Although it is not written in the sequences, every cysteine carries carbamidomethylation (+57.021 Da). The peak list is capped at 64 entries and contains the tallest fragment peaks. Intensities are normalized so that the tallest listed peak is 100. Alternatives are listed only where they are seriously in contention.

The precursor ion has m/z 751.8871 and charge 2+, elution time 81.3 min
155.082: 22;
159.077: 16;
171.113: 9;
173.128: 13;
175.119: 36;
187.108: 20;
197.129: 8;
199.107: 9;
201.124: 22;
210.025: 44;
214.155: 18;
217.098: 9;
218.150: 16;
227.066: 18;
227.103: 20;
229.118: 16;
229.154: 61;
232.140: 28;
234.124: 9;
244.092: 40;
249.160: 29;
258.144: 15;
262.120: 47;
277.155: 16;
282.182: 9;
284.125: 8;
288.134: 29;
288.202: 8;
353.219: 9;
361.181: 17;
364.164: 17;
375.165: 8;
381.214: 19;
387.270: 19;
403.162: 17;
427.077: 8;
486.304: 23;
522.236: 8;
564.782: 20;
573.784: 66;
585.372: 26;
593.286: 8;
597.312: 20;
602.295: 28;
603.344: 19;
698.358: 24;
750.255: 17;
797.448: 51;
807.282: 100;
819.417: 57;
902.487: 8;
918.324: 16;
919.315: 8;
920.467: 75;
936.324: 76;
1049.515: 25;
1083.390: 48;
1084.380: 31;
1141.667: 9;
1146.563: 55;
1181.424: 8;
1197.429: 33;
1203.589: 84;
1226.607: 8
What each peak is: y1+ +R = 175.12, y2+ +L = 288.20, y3+ +V = 387.27, y5+ +TD = 603.34, y7+ +SE = 819.42, y8+ +T = 920.47, y9+ +E = 1049.52, y10+ +P = 1146.56, y10++ = 573.78, y11+ +G = 1203.59, y11++ = 602.30, b2+ +VS = 187.11, y10-H2O++ = 564.78, y11-H2O++ = 593.29, b3-H2O+ = 282.18, int(SLG) = 258.14, int(GPE) = 284.13
Top hit: VSLGPETSETDVLR [very strong, 99%]
PTMs: none
Mass error: -1.8 ppm
Matched intensity: 33%
Backbone bonds with an ion: 10 of 13
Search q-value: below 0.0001
Neutral mass: 1501.760 Da

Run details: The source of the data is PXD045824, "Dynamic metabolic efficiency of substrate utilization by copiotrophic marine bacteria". Species listed for the study: Alteromonas macleodii and Ruegeria pomeroyi DSS-3. Conditions of this sample: strain: DSS-3; material: cells; medium: acetate. enzyme=trypsin. Data were collected on Orbitrap Fusion.